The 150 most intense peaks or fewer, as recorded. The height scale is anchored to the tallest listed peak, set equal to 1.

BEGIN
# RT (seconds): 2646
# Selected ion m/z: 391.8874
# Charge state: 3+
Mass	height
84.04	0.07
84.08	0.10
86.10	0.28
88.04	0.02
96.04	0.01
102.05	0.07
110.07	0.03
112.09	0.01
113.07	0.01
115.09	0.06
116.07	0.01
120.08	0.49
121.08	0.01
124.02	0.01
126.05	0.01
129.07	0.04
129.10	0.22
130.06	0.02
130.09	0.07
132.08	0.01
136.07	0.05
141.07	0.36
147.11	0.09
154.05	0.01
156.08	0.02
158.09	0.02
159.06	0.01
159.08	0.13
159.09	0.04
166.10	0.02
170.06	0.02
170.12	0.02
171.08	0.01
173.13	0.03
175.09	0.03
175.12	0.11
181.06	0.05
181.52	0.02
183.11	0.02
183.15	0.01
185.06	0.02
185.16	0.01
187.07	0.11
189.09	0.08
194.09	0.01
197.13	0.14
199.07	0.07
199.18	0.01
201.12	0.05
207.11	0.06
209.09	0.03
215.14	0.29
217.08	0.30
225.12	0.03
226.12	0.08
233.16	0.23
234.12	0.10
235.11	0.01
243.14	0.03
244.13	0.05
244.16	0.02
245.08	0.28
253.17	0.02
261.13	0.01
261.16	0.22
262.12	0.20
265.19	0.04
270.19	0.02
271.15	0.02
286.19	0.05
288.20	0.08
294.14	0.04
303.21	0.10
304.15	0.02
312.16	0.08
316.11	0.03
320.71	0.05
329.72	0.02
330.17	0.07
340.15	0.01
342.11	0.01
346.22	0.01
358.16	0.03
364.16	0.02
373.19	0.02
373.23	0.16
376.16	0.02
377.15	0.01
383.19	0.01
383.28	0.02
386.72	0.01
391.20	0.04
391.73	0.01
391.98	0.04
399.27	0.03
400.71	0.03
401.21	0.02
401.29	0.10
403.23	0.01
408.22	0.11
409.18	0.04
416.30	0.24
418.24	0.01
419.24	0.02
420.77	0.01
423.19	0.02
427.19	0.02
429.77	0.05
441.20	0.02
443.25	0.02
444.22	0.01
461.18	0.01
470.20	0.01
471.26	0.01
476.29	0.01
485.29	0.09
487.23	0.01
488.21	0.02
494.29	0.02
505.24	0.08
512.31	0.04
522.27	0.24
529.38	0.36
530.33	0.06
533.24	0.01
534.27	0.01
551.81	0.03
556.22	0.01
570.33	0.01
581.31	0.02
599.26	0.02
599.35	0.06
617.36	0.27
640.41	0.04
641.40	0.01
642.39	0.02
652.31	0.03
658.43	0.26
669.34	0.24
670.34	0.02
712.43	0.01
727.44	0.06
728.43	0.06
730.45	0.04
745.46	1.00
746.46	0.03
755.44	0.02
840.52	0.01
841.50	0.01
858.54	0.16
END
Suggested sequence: ADEISQ[Deamidated]IIRK
Confidence: confident, 99%
Theoretical neutral mass: 1172.6401 Da | Precursor error: +0.2 ppm | Explained intensity: 41% | Bonds covered: 9 of 9 | Stretches of unproven order: none
Ions assigned: imm. E-H2O (84.04), imm. K-NH3 (84.08), imm. L/I (86.10), imm. D (88.04), imm. E (102.05), imm. R-NH3 (112.09), y1-H2O+ (129.10), y1-NH3+ (130.09), y1+ (147.11), a2+ (159.08), b2+ (187.07), y4++ (265.19), y2-NH3+ (286.19), y2+ (303.21), int. EIS-H2O (312.16), b3+ (316.11), y5++ (329.72), int. EIS (330.17), int. DEI-H2O (340.15), int. DEI (358.16), y6++ (373.23), int. IIR (383.28), y3-NH3+ (399.27), y3+ (416.30), y7-H2O++ (420.77), y7++ (429.77), int. ISQ[Deamidated]I (443.25), y8-H2O++ (485.29), y8++ (494.29), y4+ (529.38), y9++ (551.81), y5-NH3+ (641.40), y5+ (658.43), y6-H2O+ (727.44), y6-NH3+ (728.43), y6+ (745.46), y6+ M+1 (746.46), y7-H2O+ (840.52), y7+ (858.54)

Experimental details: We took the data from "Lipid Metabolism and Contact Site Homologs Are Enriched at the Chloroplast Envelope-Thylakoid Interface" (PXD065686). This sample is of Lathyrus oleraceus origin. Conditions of this sample: material: chloroplast membrane fraction; extract: sucrose gradient membrane fraction, in-gel tryptic digest. Peptides were produced with trypsin as the protease. The instrument was Orbitrap Eclipse.